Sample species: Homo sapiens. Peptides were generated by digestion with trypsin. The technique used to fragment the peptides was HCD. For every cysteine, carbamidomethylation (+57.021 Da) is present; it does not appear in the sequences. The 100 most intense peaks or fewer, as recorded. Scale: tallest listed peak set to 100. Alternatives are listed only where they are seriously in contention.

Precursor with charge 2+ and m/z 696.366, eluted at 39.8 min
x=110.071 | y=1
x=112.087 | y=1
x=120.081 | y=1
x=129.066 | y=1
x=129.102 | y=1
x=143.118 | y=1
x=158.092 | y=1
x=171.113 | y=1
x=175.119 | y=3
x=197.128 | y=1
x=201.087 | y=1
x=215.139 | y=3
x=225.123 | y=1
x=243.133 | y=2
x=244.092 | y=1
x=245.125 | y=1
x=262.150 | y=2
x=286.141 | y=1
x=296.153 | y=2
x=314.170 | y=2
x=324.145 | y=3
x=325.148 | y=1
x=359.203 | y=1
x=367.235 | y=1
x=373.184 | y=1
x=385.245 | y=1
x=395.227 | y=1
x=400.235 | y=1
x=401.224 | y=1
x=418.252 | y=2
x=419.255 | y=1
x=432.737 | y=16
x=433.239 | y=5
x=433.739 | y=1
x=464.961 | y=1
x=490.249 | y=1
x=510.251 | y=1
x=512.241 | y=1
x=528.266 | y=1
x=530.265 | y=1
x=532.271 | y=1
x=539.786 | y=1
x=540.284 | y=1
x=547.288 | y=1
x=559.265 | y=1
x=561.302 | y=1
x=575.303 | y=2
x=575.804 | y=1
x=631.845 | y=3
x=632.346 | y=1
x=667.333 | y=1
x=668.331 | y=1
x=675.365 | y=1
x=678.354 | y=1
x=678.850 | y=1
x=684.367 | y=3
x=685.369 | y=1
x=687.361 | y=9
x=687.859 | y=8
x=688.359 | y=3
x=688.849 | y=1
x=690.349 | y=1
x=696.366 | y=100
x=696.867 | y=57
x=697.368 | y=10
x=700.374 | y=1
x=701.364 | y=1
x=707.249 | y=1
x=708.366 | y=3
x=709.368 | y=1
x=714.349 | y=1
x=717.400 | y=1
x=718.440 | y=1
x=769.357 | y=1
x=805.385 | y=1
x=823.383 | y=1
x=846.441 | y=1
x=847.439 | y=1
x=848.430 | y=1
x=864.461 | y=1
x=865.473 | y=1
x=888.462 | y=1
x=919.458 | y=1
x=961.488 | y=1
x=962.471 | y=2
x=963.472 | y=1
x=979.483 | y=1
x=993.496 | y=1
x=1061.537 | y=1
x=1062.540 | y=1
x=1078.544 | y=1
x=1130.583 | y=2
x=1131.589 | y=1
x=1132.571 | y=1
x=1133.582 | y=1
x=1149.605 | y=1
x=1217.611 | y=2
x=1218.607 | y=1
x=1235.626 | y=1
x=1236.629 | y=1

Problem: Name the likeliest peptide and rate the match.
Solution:
1. EIAVDFGLESRR, 95%

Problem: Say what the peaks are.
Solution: 112.09 [imm(R-NH3)] | 120.08 [imm(F)] | 143.12 [internal-AV-CO] | 158.09 [y1-NH3] | 171.11 [internal-AV] | 175.12 [y1] | 215.14 [a2] | 225.12 [b2-H2O] | 243.13 [b2] | 286.14 [internal-AVD] | 314.17 [b3] | 359.20 [y6++] | 373.18 [internal-ESR] | 395.23 [b4-H2O] | 401.22 [y3-NH3] | 418.25 [y3] | 419.26 [y3 iso1] | 432.74 [y7++] | 433.24 [y7++ iso1] | 433.74 [y7++ iso2] | 490.25 [y8++] | 510.25 [b5-H2O] | 528.27 [b5] | 530.27 [y4-NH3] | 539.79 [y9++] | 540.28 [y9++ iso1] | 547.29 [y4] | 575.30 [y10++] | 575.80 [y10++ iso1] | 631.85 [y11++] | 632.35 [y11++ iso1] | 687.36 [p-H2O++] | 687.86 [p-H2O++ iso1] | 688.36 [p-H2O++ iso2] | 696.37 [p++] | 696.87 [p++ iso1] | 697.37 [p++ iso2] | 700.37 [y6-NH3] | 714.35 [b7-H2O] | 717.40 [y6] | 847.44 [y7-NH3] | 864.46 [y7] | 961.49 [y8-H2O] | 962.47 [y8-NH3] | 963.47 [y8-NH3 iso1] | 979.48 [y8] | 1061.54 [y9-NH3] | 1062.54 [y9-NH3 iso1] | 1132.57 [y10-NH3] | 1133.58 [y10-NH3 iso1] | 1149.61 [y10] | 1217.61 [b11] | 1218.61 [b11 iso1]

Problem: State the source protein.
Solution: tRNA (adenine(37)-N6)-methyltransferase (TRMO, Q9BU70), residues 249 to 260.

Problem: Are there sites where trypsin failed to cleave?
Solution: Count: 1. Location: after R11.

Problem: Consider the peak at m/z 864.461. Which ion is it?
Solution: The m/z 864.461 peak is y7, meaning the last 7 residues (FGLESRR), charge 1+.